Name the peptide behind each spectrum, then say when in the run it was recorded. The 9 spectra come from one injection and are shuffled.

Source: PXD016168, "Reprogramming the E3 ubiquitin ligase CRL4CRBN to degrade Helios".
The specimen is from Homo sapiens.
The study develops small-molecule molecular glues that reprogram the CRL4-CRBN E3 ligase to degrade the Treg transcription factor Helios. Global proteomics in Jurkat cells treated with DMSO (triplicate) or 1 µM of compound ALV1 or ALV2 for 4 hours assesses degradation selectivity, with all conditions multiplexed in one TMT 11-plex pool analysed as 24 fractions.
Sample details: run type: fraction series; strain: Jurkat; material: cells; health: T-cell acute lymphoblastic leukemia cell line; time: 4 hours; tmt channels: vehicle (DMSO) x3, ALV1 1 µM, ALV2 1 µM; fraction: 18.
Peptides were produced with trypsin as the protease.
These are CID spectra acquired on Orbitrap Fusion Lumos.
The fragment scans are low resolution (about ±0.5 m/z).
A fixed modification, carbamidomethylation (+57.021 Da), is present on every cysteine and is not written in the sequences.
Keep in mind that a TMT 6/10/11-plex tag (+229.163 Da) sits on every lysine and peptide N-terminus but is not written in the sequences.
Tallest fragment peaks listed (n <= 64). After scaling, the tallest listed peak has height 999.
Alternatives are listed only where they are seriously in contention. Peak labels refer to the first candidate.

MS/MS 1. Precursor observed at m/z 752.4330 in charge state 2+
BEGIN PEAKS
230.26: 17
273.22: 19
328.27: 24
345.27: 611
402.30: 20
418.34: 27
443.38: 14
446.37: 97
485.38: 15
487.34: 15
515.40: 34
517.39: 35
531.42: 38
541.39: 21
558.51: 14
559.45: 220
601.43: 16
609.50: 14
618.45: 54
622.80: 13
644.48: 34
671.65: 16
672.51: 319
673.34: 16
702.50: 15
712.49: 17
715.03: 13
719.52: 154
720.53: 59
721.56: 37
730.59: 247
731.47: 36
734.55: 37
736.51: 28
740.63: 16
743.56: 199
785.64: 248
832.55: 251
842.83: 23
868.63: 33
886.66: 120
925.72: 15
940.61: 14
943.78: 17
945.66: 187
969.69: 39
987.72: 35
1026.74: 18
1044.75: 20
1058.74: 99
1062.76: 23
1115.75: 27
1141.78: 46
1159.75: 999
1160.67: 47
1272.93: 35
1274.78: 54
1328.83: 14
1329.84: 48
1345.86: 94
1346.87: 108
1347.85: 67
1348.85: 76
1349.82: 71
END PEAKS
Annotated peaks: y11 = 1159.75, b1 or y3 = 345.27, b4 = 672.51, y8 = 832.55, b5 = 785.64, b3 = 559.45, parent-H2O++ = 743.56, y9 = 945.66, y7 = 719.52, b6 = 886.66, y10 = 1058.74, b2 = 446.37, y7 isotope = 720.53, y6 = 618.45, b11 = 1329.84, y11 isotope = 1160.67, b7-H2O = 969.69, a3 = 531.42, b7 = 987.72, b10 = 1272.93, y5 = 517.39, a4 = 644.48, b6-H2O = 868.63, a2 = 418.34, y3-NH3 = 328.27, b3-H2O = 541.39, b8 = 1044.75, b8-H2O = 1026.74, b4 isotope = 673.34
Proposed sequence: DTLILTTGDIGR - confident
Elution time: 108.5 minutes

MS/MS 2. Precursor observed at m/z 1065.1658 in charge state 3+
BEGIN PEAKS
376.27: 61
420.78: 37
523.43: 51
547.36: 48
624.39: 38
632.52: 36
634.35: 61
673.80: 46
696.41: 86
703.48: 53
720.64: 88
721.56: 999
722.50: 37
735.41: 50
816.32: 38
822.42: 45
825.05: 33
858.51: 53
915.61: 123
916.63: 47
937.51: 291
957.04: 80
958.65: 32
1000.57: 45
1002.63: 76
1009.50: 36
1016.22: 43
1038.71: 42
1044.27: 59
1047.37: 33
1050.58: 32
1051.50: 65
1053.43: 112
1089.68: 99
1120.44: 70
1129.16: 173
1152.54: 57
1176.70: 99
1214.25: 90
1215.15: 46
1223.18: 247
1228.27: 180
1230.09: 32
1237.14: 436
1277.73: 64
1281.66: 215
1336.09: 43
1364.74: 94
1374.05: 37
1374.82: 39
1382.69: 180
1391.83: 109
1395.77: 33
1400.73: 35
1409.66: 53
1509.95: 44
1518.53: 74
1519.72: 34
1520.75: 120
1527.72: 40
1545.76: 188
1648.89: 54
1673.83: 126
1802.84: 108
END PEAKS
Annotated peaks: y4 = 721.56, b21++ = 1237.14, b7 = 937.51, b10 = 1281.66, b12 = 1545.76, b21-H2O++ = 1228.27, b11 = 1382.69, y18++ = 1129.16, b13 = 1673.83, y6 = 915.61, y12 = 1520.75, b17++ = 1053.43, y11 = 1391.83, b14 = 1802.84, y9 = 1176.70, y8 = 1089.68, b11-H2O = 1364.74, y11++ = 696.41, y15++ = 957.04, y7 = 1002.63, b8 = 1051.50, y10 = 1277.73, y1 = 376.27, b4 = 634.35, b9 = 1152.54, y13 = 1648.89, b24++ = 1409.66, y4-H2O = 703.48, y5 = 858.51, y2 = 523.43, b5 = 735.41, b3 = 547.36, y6 isotope = 916.63, b6 = 822.42, b16-H2O++ = 1000.57, b23++ = 1336.09, b12-H2O = 1527.72, y3 = 624.39, y4 isotope = 722.50, b16++ = 1009.50, b24-H2O++ = 1400.73, y13++ = 825.05, y20++ = 1230.09
Proposed sequence: SETSTSDNTETYQENTSSSGHPTFK - confident
Elution time: 39.0 minutes

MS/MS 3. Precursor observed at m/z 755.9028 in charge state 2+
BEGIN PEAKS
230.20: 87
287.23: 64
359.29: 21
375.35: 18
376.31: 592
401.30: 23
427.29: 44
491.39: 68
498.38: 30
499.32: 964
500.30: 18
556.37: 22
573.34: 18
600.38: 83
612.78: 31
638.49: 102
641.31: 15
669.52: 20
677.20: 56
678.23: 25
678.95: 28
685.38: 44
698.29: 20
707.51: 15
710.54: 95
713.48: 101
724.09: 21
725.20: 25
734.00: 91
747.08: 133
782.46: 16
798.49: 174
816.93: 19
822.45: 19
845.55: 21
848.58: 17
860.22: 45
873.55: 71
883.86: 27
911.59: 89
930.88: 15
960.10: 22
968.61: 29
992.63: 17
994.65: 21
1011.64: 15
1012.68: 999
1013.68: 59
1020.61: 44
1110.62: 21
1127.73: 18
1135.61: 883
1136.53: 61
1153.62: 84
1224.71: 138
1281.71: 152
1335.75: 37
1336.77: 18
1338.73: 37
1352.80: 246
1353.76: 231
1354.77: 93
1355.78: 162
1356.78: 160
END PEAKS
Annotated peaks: y6 = 1012.68, b3 = 499.32, b8 = 1135.61, y1 = 376.31, y4 = 798.49, y8 = 1224.71, parent-H2O++ = 747.08, y3 = 638.49, b5 = 713.48, y5 = 911.59, b4 = 600.38, b6 = 873.55, y2 = 491.39, b1 = 287.23, b8 isotope = 1136.53, y6 isotope = 1013.68, b7 = 1020.61, y6-H2O = 994.65, a6 = 845.55, y1-NH3 = 359.29, y7-NH3 = 1110.62, b3 isotope = 500.30
Proposed sequence: GPDTLCFDK - confident
Elution time: 88.0 minutes

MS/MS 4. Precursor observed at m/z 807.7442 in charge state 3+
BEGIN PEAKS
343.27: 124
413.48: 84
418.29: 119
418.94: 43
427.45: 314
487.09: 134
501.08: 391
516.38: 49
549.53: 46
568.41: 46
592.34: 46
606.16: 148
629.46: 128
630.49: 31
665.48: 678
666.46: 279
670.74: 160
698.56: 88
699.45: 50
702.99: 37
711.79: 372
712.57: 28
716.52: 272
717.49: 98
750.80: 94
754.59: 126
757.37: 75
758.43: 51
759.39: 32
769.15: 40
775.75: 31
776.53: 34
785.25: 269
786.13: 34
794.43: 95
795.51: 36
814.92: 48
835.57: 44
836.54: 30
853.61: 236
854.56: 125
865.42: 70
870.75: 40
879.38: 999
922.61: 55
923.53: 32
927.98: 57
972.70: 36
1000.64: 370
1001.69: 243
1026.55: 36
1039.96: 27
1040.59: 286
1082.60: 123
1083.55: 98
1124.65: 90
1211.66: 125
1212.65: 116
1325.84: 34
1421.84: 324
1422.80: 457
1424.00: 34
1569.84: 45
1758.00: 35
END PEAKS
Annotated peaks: b13++ = 879.38, y6 = 665.48, b7++ = 501.08, y12++ = 711.79, b7 = 1000.64, y12 = 1421.84, b6++ = 427.45, y6 isotope = 666.46, b5 = 716.52, y13++ = 785.25, b7 isotope = 1001.69, b6 or y14++ = 853.61, b10++ = 670.74, b9++ = 606.16, b4 = 629.46, y10 = 1211.66, y3 = 343.27, y9 = 1082.60, b6-H2O++ = 418.29, y10 isotope = 1212.65, y9 isotope = 1083.55, b5 isotope = 717.49, y7 = 794.43, b11++ = 750.80, b5-H2O = 698.56, y8 = 922.61, b3 = 516.38, b8++ = 549.53, y5 = 568.41, b6-H2O = 835.57, y7 isotope = 795.51, a7 = 972.70, y8 isotope = 923.53, b4 isotope = 630.49, b16++ = 1039.96
Proposed sequence: ANTLSHFPIECQEPPQPAR - confident
Elution time: 81.5 minutes

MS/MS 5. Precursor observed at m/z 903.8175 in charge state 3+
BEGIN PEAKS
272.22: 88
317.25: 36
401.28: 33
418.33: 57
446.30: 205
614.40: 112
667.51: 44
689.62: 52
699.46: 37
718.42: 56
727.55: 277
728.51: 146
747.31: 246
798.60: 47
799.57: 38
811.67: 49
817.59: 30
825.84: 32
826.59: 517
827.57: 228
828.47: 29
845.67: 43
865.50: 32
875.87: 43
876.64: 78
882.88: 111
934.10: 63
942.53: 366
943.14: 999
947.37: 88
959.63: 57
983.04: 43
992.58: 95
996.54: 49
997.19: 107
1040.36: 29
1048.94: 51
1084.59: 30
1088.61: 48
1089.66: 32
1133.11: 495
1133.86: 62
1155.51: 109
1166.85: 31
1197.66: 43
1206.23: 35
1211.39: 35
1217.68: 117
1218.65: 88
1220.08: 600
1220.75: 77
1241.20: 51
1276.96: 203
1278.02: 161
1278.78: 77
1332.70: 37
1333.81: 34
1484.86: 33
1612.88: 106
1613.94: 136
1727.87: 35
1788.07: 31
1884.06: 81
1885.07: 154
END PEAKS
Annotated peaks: b19++ = 1220.08, b6 = 826.59, y15++ = 942.53, b5 = 727.55, b10++ = 747.31, b6 isotope = 827.57, b2 = 446.30, b5 isotope = 728.51, y11 = 1217.68, b4 = 614.40, b18++ = 1155.51, y2 = 272.22, b14++ = 947.37, y11 isotope = 1218.65, y15 = 1884.06, a2 = 418.33, y9 = 959.63, y6 = 718.42, b9++ = 689.62, y17++ = 1048.94, b15++ = 996.54, b11++ = 811.67, y10 = 1088.61, y13++ = 845.67, y12 = 1332.70, b1 = 317.25, y12 isotope = 1333.81, y3 = 401.28, y10 isotope = 1089.66, y7 = 817.59
Proposed sequence: SEPALVPPKDEEAAVSTEEPR - confident
Elution time: 81.7 minutes

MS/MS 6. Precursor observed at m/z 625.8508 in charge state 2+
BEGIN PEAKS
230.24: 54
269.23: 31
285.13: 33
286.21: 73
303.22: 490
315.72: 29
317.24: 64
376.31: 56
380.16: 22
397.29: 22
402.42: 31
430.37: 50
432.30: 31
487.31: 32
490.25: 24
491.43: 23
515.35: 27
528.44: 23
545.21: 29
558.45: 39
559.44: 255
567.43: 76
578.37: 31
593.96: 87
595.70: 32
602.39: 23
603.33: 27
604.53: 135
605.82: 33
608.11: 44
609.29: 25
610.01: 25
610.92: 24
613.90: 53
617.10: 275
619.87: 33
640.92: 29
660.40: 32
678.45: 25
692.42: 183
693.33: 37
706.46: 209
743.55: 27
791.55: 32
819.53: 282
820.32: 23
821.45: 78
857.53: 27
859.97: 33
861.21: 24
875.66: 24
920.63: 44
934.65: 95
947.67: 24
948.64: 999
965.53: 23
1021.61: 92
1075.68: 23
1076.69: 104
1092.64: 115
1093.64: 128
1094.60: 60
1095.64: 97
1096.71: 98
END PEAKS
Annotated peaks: b6 = 948.64, y2 = 303.22, b5 = 819.53, parent-H2O++ = 617.10, b3 = 559.44, b4 = 706.46, y5 = 692.42, b7 = 1076.69, y7 = 934.65, y6 = 821.45, y2-NH3 = 286.21, b1 = 317.24, b2 = 430.37, a6 = 920.63, y5 isotope = 693.33, a5 = 791.55, y3 = 432.30, a4 = 678.45
Proposed sequence: SIEFLEQR - confident
Elution time: 88.4 minutes

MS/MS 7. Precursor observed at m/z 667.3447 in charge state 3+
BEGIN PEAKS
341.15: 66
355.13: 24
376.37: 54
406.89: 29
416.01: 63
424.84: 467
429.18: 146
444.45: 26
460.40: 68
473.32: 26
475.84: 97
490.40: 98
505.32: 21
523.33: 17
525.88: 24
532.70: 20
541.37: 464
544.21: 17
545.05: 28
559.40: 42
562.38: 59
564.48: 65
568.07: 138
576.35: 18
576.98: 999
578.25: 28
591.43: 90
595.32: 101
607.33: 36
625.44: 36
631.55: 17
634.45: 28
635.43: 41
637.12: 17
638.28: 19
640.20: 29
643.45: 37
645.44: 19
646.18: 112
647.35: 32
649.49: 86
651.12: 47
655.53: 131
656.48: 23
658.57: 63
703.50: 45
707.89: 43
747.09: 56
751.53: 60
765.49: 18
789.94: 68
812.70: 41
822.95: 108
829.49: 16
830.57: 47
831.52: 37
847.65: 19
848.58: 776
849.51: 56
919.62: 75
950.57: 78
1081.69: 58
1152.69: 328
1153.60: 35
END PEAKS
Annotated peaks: b9++ = 576.98, y6 = 848.58, y6++ = 424.84, b8++ = 541.37, b9 = 1152.69, b9-H2O++ = 568.07, y2 = 490.40, b7++ = 475.84, b3 = 591.43, b7 = 950.57, y7 = 919.62, y7++ = 460.40, y5 = 751.53, b8 = 1081.69, y6 isotope = 849.51, y1 = 376.37, y6-H2O = 830.57, y3-H2O = 559.40, b10++ = 625.44, b9 isotope = 1153.60, b2 = 444.45, y8++ = 525.88, b5 = 765.49
Proposed sequence: TLM(ox)SSGQMAPSSSNK - confident
Elution time: 39.8 minutes

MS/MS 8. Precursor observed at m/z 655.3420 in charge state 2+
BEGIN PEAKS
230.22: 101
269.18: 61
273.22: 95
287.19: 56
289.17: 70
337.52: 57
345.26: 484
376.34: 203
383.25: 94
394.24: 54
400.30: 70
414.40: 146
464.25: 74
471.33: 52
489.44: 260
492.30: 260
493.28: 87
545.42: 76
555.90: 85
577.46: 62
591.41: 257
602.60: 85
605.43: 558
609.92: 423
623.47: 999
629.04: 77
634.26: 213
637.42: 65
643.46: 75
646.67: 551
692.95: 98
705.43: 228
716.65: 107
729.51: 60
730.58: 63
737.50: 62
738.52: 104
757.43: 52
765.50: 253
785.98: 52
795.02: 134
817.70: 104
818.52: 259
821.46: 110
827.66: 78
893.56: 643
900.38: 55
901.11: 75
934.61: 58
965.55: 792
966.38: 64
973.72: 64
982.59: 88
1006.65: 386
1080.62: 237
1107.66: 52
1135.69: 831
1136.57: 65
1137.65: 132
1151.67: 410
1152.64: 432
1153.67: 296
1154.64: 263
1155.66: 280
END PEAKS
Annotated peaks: b7 = 1135.69, y7 = 965.55, b5 = 893.56, b3 = 605.43, parent-H2O++ = 646.67, b1 = 345.26, b6 = 1006.65, b2 = 492.30, y6 = 818.52, b4 = 765.50, y5 = 705.43, y4++ = 273.22, b2 isotope = 493.28, y4 = 545.42, a2 = 464.25, y3-NH3 = 400.30, b7 isotope = 1136.57, y7 isotope = 966.38, a3 = 577.46, a4 = 737.50, y2-NH3 = 287.19, a7 = 1107.66
Proposed sequence: DFLCQIER - confident
Elution time: 95.8 minutes

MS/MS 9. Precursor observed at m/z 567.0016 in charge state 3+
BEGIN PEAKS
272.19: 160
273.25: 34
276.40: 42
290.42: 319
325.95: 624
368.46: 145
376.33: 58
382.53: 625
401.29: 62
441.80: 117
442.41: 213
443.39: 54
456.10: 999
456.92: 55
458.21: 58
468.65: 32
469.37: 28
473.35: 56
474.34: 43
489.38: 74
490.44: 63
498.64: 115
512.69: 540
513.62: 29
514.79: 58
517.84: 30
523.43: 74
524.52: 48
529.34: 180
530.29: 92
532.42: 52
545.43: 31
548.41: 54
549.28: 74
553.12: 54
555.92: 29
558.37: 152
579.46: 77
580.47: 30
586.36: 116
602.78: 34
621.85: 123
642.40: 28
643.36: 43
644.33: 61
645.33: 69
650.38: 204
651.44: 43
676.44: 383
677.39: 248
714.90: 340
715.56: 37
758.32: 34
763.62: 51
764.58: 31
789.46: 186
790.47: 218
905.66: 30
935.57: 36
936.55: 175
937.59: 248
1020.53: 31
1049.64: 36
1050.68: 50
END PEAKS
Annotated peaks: b6++ = 456.10, b5++ = 382.53, b4++ = 325.95, b7++ = 512.69, y5 = 676.44, b10++ = 714.90, b3++ = 290.42, b2 = 442.41, b4 = 650.38, y6 = 789.46, y4 = 529.34, y7 = 936.55, y2 = 272.19, b8++ = 586.36, b3 = 579.46, y3 = 401.29, b2 isotope = 443.39, b5 = 763.62, b4 isotope = 651.44, y8 = 1049.64, b5 isotope = 764.58, b3 isotope = 580.47
Proposed sequence: VLHALFLFQEPR - confident
Elution time: 186.9 minutes